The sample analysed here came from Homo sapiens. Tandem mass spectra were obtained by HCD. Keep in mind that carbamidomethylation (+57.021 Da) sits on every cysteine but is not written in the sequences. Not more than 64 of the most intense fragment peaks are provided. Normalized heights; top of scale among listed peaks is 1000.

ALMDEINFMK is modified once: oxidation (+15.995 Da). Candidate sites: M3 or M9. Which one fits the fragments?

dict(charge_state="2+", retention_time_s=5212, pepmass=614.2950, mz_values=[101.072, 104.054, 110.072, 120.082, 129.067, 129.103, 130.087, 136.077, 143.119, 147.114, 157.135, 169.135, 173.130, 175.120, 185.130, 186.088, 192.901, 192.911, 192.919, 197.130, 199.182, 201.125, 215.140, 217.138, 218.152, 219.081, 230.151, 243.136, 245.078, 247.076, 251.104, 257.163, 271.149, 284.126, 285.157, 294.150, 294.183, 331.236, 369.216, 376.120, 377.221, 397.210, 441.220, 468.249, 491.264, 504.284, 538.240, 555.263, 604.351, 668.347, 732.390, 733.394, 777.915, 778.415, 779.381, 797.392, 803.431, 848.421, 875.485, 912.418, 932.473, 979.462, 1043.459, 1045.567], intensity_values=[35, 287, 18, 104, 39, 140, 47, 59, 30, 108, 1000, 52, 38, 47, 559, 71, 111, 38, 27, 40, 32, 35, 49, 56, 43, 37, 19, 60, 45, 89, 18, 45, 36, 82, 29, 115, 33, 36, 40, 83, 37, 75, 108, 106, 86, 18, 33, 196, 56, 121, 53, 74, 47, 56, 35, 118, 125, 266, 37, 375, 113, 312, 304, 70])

Result: site M9, ALMDEINFM[Oxidation]K. With the modification on M9 there is a fit to y4 at 555.263, y5 at 668.347 and y7 at 912.418; with it on M3 there is not.

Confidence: confident, 99%
Labelled peaks: y1 (147.114), y2 (294.150), y3 (441.220), y4 (555.263), y5 (668.347), y6 (797.392), y7 (912.418), y8 (1043.459), b2 (185.130), y1-18 (129.103), y1-17 (130.087), y2-64 (230.151), y3-64 (377.221), y4-64 (491.264), y4-17 (538.240), y5-64 (604.351), y6-64 (733.394), y6-18 (779.381), y7-64 (848.421), y8-64 (979.462), a2 (157.135), internal-EI-28 (215.140), internal-MD-28 (219.081), internal-EI (243.136), internal-DE (245.078), internal-MD (247.076), internal-MDE (376.120), imm. M (104.054), imm. F (120.082)